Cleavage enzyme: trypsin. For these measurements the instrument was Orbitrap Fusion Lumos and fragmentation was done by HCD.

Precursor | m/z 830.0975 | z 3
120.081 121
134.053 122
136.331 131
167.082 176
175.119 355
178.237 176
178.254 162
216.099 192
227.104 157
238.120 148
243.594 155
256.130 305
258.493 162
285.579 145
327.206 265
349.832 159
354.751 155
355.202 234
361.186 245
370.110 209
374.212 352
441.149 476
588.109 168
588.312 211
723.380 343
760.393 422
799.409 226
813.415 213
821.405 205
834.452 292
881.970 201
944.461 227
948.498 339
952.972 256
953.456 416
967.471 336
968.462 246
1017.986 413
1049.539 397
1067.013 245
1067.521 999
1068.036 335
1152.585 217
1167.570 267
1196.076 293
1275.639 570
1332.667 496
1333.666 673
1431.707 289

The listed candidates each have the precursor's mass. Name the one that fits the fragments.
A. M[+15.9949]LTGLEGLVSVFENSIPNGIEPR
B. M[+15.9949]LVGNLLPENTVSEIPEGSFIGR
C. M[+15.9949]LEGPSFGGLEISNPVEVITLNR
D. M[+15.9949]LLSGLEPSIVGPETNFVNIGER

D
The b and y ion matches total 1 for A, 1 for B, 1 for C and 11 for D.

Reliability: confident
Peak annotations: 175.119 = y1 | 361.186 = y3 | 588.312 = y5 | 834.452 = y7 | 948.498 = y8 | 1049.539 = y9 | 1275.639 = y11 | 1332.667 = y12 | 1431.707 = y13 | 374.212 = b3 | 760.393 = b7 | 327.206 = VNI internal | 120.081 = immonium F | 1333.666 = y12 M+1